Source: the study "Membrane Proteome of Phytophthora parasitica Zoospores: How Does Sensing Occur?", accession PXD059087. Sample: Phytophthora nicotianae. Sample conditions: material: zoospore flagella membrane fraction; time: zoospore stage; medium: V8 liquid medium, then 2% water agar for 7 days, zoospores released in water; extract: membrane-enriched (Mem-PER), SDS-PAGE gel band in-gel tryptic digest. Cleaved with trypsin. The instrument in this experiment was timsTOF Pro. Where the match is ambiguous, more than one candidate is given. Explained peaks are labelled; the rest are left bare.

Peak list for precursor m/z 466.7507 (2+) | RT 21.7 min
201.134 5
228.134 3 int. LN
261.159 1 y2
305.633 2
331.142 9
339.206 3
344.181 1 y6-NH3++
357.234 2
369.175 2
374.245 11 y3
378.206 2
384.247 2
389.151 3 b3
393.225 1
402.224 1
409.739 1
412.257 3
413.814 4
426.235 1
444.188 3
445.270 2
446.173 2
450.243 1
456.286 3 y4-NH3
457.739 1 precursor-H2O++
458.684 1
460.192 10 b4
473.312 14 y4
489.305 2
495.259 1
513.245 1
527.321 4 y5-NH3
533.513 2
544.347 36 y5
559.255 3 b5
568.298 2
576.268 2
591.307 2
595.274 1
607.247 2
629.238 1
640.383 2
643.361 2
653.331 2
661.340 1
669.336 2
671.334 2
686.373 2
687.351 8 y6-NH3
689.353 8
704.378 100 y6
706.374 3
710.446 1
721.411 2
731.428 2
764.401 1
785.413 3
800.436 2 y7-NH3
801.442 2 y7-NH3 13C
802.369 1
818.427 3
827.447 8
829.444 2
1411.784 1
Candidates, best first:
* DLC(+57.02)AVLNK (99%)
Mods: carbamidomethylation on C3 | Calculated mass: 931.4797 Da | Mass error: +7.7 ppm | Protein: Triosephosphate isomerase (AM587_10011904, W2L7W1) | Protein positions: 22-29 | Stretches of unproven order: D1-L2, N7-K8